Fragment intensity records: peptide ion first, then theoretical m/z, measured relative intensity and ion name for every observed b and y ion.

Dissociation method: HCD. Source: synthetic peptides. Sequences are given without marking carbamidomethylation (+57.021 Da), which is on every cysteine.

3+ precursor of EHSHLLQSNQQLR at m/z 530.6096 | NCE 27
175.119 , 26 [y1]
267.109 , 13 [b2]
272.664 , 6 [y4^2]
288.203 , 11 [y2]
302.646 , 17 [b5^2]
359.188 , 21 [b6^2]
416.262 , 27 [y3]
423.217 , 35 [b7^2]
437.230 , 11 [y7^2]
466.733 , 10 [b8^2]
491.200 , 21 [b4]
523.754 , 5 [b9^2]
544.320 , 39 [y4]
587.784 , 7 [b10^2]
604.284 , 38 [b5]
658.363 , 37 [y5]
662.360 , 18 [y11^2]
717.368 , 27 [b6]
745.395 , 100 [y6]
873.454 , 59 [y7]
986.538 , 6 [y8]

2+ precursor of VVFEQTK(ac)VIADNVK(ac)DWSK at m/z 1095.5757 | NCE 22
147.113 , 3 [y1]
199.144 , 2 [b2]
234.145 , 24 [y2]
346.213 , 6 [b3]
420.224 , 15 [y3]
475.255 , 6 [b4]
535.251 , 31 [y4]
603.314 , 13 [b5]
704.361 , 13 [b6]
705.357 , 25 [y5]
804.425 , 3 [y6]
858.452 , 3 [y14^2]
874.467 , 40 [b7]
918.468 , 18 [y7]
922.973 , 8 [y15^2]
973.535 , 57 [b8]
996.507 , 18 [y16^2]
1033.495 , 45 [y8]
1086.619 , 65 [b9]
1104.532 , 100 [y9]
1157.656 , 18 [b10]
1217.616 , 88 [y10]
1272.683 , 7 [b11]
1316.684 , 47 [y11]
1386.726 , 3 [b12]
1485.795 , 11 [b13]
1486.790 , 25 [y12]
1587.838 , 16 [y13]
1655.900 , 3 [b14]
1715.896 , 6 [y14]

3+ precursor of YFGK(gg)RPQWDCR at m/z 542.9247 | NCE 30
175.119 , 1 [y1]
311.139 , 5 [b2]
335.150 , 26 [y2]
450.177 , 1 [y3]
509.238 , 5 [y7^2]
630.307 , 14 [y8^2]
636.256 , 1 [y4]
658.817 , 100 [y9^2]
732.352 , 45 [y10^2]
861.367 , 3 [y6]

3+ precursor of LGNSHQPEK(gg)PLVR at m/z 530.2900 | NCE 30
171.113 , 15 [b2]
175.119 , 13 [y1]
242.666 , 12 [y4^2]
274.187 , 6 [y2]
285.156 , 8 [b3]
319.156 , 2 [b6^2]
363.735 , 4 [y5^2]
372.188 , 5 [b4]
387.271 , 6 [y3]
476.782 , 16 [y7^2]
484.324 , 89 [y4]
509.247 , 7 [b5]
553.273 , 13 [b9^2]
609.341 , 9 [y9^2]
637.305 , 22 [b6]
652.857 , 8 [y10^2]
709.879 , 27 [y11^2]
726.462 , 14 [y5]
738.389 , 100 [y12^2]
855.505 , 3 [y6]
863.401 , 9 [b8]
952.557 , 44 [y7]
1080.616 , 8 [y8]
1105.538 , 4 [b9]

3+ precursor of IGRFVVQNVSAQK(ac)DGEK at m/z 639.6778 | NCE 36
147.113 , 7 [y1]
333.177 , 27 [y3]
400.742 , 3 [b7^2]
448.204 , 20 [y4]
457.764 , 6 [b8^2]
573.351 , 27 [b5]
618.309 , 24 [y5]
672.419 , 46 [b6]
746.368 , 21 [y6]
800.478 , 41 [b7]
817.405 , 33 [y7]
904.437 , 100 [y8]
914.521 , 59 [b8]
1003.505 , 11 [y9]
1117.548 , 6 [y10]

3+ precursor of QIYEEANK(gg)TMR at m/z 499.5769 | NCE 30
175.119 , 23 [y1]
242.150 , 7 [b2]
306.159 , 31 [y2]
325.176 , 13 [y4^2]
382.198 , 16 [y5^2]
405.213 , 1 [b3]
407.207 , 100 [y3]
417.716 , 14 [y6^2]
482.237 , 14 [y7^2]
534.256 , 2 [b4]
546.759 , 9 [y8^2]
628.290 , 24 [y9^2]
649.345 , 33 [y4]
663.298 , 5 [b5]
684.832 , 2 [y10^2]
734.336 , 2 [b6]
763.388 , 29 [y5]
834.425 , 24 [y6]
963.468 , 25 [y7]
1092.510 , 5 [y8]

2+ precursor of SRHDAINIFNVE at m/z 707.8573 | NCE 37
148.060 , 8 [y1]
244.140 , 4 [b2]
247.129 , 11 [y2]
340.677 , 9 [b6^2]
381.199 , 3 [b3]
397.699 , 100 [b7^2]
454.241 , 31 [b8^2]
496.226 , 22 [b4]
527.775 , 4 [b9^2]
567.263 , 25 [b5]
584.797 , 2 [b10^2]
634.331 , 2 [b11^2]
664.341 , 1 [y11^2]
680.347 , 24 [b6]
794.390 , 72 [b7]
907.474 , 25 [b8]
1054.543 , 10 [b9]
1168.586 , 14 [b10]

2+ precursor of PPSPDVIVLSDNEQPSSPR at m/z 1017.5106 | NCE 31
175.119 , 15 [y1]
195.113 , 23 [b2]
272.172 , 23 [y2]
282.145 , 88 [b3]
359.204 , 12 [y3]
494.225 , 100 [b5]
543.289 , 62 [y5]
593.293 , 50 [b6]
671.347 , 38 [y6]
706.377 , 46 [b7]
800.390 , 8 [y7]
805.445 , 31 [b8]
876.942 , 8 [y16^2]
914.433 , 77 [y8]
918.529 , 15 [b9]
968.984 , 12 [y18^2]
1029.460 , 23 [y9]
1116.492 , 88 [y10]
1120.589 , 27 [b11]
1229.576 , 85 [y11]
1328.644 , 92 [y12]
1363.674 , 8 [b13]
1441.728 , 69 [y13]
1491.733 , 8 [b14]
1540.797 , 38 [y14]
1655.823 , 8 [y15]
1752.876 , 50 [y16]
1839.908 , 12 [y17]
1936.961 , 12 [y18]

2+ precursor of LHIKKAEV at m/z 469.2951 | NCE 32
118.086 , 5 [y1]
247.129 , 2 [y2]
251.150 , 96 [b2]
310.716 , 1 [b5^2]
346.234 , 3 [b6^2]
364.234 , 15 [b3]
410.756 , 15 [b7^2]
412.753 , 100 [y7^2]
446.261 , 20 [y4]
492.329 , 1 [b4]
574.356 , 29 [y5]
620.424 , 3 [b5]
687.440 , 56 [y6]
691.461 , 5 [b6]
820.504 , 2 [b7]
824.499 , 5 [y7]

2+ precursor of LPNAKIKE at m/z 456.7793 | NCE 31
148.060 , 15 [y1]
211.144 , 5 [b2]
276.155 , 11 [y2]
351.711 , 3 [y6^2]
389.239 , 5 [y3]
400.237 , 100 [y7^2]
517.334 , 6 [y4]
524.319 , 17 [b5]
588.372 , 14 [y5]
702.414 , 31 [y6]
799.467 , 25 [y7]

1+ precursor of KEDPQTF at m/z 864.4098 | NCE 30
258.145 , 4 [b2]
267.134 , 5 [y2]
373.172 , 36 [b3]
395.193 , 8 [y3]
492.245 , 100 [y4]
598.283 , 19 [b5]
607.272 , 13 [y5]
699.331 , 17 [b6]

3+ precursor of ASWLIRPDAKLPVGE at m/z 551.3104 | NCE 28
148.060 , 4 [y1]
159.076 , 12 [b2]
205.082 , 4 [y2]
345.156 , 6 [b3]
364.216 , 2 [b6^2]
401.203 , 16 [y4]
458.240 , 3 [b4]
514.287 , 3 [y5]
541.304 , 12 [y10^2]
597.846 , 72 [y11^2]
654.388 , 100 [y12^2]
713.419 , 3 [y7]
747.427 , 66 [y13^2]
790.943 , 17 [y14^2]
925.499 , 4 [y9]

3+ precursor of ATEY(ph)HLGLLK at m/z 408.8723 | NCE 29
147.113 , 100 [y1]
173.092 , 8 [b2]
260.197 , 30 [y2]
430.302 , 26 [y4]
462.241 , 34 [y7^2]
526.762 , 13 [y8^2]
543.386 , 26 [y5]
577.286 , 37 [y9^2]
923.475 , 24 [y7]